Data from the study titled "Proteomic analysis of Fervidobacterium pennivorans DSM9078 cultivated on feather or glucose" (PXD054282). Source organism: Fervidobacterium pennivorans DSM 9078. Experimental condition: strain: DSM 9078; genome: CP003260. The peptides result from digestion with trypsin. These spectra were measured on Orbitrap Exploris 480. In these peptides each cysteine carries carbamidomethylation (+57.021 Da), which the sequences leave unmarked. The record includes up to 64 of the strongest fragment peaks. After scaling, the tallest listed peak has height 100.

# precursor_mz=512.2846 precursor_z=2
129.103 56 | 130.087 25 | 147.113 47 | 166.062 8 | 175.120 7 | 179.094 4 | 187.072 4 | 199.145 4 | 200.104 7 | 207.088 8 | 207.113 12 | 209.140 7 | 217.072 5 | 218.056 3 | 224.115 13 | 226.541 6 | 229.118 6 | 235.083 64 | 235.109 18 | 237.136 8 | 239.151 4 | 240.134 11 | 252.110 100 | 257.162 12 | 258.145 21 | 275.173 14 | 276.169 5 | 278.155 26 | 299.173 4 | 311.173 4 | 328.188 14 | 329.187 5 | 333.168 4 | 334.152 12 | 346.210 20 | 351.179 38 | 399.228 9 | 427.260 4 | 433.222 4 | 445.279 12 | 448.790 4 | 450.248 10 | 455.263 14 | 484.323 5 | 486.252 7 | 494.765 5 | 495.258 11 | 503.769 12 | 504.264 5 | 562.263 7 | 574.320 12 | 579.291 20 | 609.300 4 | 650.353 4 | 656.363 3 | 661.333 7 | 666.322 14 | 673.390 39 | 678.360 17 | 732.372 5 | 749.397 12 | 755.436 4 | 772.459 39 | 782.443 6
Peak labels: 147.113 = y1, 275.173 = y2, 346.210 = y3, 445.279 = y4, 574.320 = y5, 673.390 = y6, 772.459 = y7, 455.263 = y8^2, 252.110 = b2, 351.179 = b3, 450.248 = b4, 579.291 = b5, 678.360 = b6, 749.397 = b7, 129.103 = y1-18, 130.087 = y1-17, 257.162 = y2-18, 258.145 = y2-17, 329.187 = y3-17, 656.363 = y6-17, 755.436 = y7-17, 235.083 = b2-17, 333.168 = b3-18, 334.152 = b3-17, 433.222 = b4-17, 562.263 = b5-17, 661.333 = b6-17, 732.372 = b7-17, 224.115 = a2, 503.769 = parent-17^2, 199.145 = int. VV, 200.104 = int. AQ, 209.140 = int. HV-28, 229.118 = int. VE, 237.136 = int. HV, 299.173 = int. VAQ, 328.188 = int. VVE, 399.228 = int. VEVA, 427.260 = int. VVEV
Best match: NHVVEVAQK, 0.99
Calculated monoisotopic mass: 1022.5509 Da
Matched intensity: 79%
Bond coverage: 8 of 8
From protein: Methyl-accepting chemotaxis protein (Ferpe_0367, H9UAG4)
Residues: 310-318
Termini: one end was not made by the enzyme
Order not shown by the fragments: none